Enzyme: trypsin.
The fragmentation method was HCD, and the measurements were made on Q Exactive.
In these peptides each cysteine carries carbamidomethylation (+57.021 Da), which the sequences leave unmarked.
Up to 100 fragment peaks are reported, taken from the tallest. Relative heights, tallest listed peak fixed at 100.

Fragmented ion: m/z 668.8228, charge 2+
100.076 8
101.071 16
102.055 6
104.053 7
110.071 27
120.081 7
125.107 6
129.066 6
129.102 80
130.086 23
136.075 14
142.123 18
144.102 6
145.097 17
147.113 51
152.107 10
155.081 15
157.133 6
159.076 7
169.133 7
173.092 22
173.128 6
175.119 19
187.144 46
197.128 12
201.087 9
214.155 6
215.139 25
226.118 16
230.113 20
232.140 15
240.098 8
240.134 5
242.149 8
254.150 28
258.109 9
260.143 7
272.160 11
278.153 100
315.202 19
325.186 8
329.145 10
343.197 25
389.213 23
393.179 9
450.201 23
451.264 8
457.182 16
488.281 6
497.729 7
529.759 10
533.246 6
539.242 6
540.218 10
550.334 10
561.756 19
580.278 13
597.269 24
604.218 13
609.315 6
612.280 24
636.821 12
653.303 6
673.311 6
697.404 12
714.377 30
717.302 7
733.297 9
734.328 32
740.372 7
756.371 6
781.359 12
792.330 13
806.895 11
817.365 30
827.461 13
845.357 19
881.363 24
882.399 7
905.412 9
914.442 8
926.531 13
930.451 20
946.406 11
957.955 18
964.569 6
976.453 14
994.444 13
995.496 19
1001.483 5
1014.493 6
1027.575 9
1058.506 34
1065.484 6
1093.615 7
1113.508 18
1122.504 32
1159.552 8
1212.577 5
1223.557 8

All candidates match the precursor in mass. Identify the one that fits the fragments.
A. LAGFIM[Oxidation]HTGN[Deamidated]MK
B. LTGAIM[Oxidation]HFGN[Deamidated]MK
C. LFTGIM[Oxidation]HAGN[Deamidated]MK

Final answer: B, LTGAIM[Oxidation]HFGN[Deamidated]MK. For the b and y ions, the match counts are 8 for A, 19 for B and 6 for C.

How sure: 99%
Interpreted peaks: 104.05 -> immonium M | 110.07 -> immonium H | 120.08 -> immonium F | 129.10 -> y1-H2O | 130.09 -> y1-NH3 | 147.11 -> y1 | 187.14 -> a2 | 197.13 -> b2-H2O | 215.14 -> b2 | 230.11 -> TGA internal | 242.15 -> GAI internal | 254.15 -> b3-H2O | 260.14 -> y2-H2O | 272.16 -> b3 | 278.15 -> y2 | 315.20 -> a4 | 325.19 -> b4-H2O | 343.20 -> b4 | 393.18 -> y3 | 450.20 -> y4 | 457.18 -> HFGN[Deamidated] internal | 497.73 -> y8^2 | 529.76 -> y10-CH4SO^2 | 533.25 -> y9^2 | 561.76 -> y10^2 | 580.28 -> y11-CH4SO^2 | 597.27 -> y5 | 612.28 -> y11^2 | 636.82 -> parent-CH4SO^2 | 717.30 -> y6-NH3 | 734.33 -> y6 | 740.37 -> b7 | 817.37 -> y7-CH4SO | 881.36 -> y7 | 930.45 -> y8-CH4SO | 994.44 -> y8 | 995.50 -> b10-CH4SO | 1001.48 -> y9-CH4SO | 1058.51 -> y10-CH4SO | 1065.48 -> y9 | 1122.50 -> y10 | 1159.55 -> y11-CH4SO | 1223.56 -> y11